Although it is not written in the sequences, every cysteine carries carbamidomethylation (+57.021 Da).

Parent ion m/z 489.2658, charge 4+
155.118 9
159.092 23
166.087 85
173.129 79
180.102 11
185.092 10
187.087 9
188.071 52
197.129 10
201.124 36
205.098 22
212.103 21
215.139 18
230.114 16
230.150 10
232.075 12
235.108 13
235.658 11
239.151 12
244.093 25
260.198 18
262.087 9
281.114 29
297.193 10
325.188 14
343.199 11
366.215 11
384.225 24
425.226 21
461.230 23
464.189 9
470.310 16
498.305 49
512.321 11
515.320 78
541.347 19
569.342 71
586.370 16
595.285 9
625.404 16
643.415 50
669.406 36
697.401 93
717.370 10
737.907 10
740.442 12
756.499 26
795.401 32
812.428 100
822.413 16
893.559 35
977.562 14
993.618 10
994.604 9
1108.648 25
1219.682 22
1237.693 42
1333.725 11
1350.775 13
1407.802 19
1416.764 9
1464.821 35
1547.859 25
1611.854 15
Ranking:
* AASIM(ox)GGLENTHIKPGTKL: high, 99%
Modified residues: oxidation on M5
Formula: C84H144N24O27S
Calculated monoisotopic mass: 1953.0353 Da
Share of listed intensity explained: 35%
Bond coverage: 13 of 18
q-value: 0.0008
From protein: rRNA 2'-O-methyltransferase fibrillarin (fib-1, Q22053)
Protein's organism: Caenorhabditis elegans
Precursor neutral mass: 1953.034 Da
Assigned peaks:
y4-NH3++: 201.12
b3-H2O+: 212.10
b3+: 230.11
y2+: 260.20
internal M(ox)GG: 262.09
b4-H2O+: 325.19
b4+: 343.20
internal KPGT: 384.23
y5+: 515.32
y6-H2O+: 625.40
y6+: 643.42
y7+: 756.50
y8+: 893.56
y9+: 994.60
y10+: 1108.65
y11-H2O+: 1219.68
y11+: 1237.69
y12+: 1350.78
y13+: 1407.80
y14+: 1464.82
y15-CH4SO+: 1547.86
y15+: 1611.85

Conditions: Sample source (organism): Caenorhabditis elegans. The sample: strain: syp-4::ha(ie29); gfp::cosa-1(meIs8); genotype: HA-tagged SYP-4, GFP-tagged COSA-1; material: meiotic nuclei from germline; time: young adult (48 hours after L1); medium: peptone-enriched nematode growth medium with E. coli OP50; treatment: bait: anti-HA antibody (SYP-4::HA); extract: anti-HA immunoprecipitation, in-gel digestion. The digest was prepared with chymotrypsin.